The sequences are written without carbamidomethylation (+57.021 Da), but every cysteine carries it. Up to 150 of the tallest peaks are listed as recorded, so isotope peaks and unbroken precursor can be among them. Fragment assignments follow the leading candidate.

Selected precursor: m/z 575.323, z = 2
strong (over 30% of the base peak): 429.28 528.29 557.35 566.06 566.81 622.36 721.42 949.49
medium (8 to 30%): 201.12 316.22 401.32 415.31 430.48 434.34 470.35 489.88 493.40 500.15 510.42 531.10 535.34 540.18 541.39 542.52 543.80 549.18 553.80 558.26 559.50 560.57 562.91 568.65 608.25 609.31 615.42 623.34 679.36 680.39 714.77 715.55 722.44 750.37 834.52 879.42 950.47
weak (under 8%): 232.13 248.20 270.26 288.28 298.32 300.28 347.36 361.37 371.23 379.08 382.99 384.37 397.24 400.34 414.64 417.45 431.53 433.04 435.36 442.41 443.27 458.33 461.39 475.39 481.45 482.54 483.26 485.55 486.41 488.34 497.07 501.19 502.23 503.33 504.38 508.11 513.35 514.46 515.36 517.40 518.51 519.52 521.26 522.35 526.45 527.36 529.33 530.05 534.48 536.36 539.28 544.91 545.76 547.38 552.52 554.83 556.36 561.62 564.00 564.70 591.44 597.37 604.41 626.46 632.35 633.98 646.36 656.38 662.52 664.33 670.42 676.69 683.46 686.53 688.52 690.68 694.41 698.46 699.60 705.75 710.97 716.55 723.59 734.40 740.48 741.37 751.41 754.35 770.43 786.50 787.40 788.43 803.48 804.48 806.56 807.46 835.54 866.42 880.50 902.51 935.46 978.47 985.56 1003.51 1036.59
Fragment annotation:
248.20  y2
434.34  y4
535.34  y5
622.36  y6
721.42  y7
834.52  y8
949.49  y9
1036.59  y10
201.12  b2
316.22  b3
429.28  b4
528.29  b5
615.42  b6
803.48  b8
902.51  b9
1003.51  b10
597.37  b6-H2O
985.56  b10-H2O
401.32  a4
566.06  p-H2O^2+
430.48  b4 isotope
435.36  y4 isotope
529.33  b5 isotope
536.36  y5 isotope
623.34  y6 isotope
722.44  y7 isotope
835.54  y8 isotope
950.47  y9 isotope
Best candidate: LSDIVSTSVTK
Posterior probability: 0.99
Mods: none; Chemical formula: C49H88N12O19; Intensity explained: 42%; Bond coverage: 10 of 10; Residues the ladder does not order: none

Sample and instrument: The sample derives from Magallana gigas. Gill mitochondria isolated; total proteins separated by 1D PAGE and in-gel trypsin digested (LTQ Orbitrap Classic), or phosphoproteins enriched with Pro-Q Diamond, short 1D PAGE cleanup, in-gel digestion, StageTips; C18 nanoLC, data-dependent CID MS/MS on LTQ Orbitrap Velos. Recorded for this sample: material: gill mitochondria; extract: phosphoprotein-enriched mitochondrial proteins. The proteins underwent trypsin digestion. Fragment tolerance: 0.5 m/z.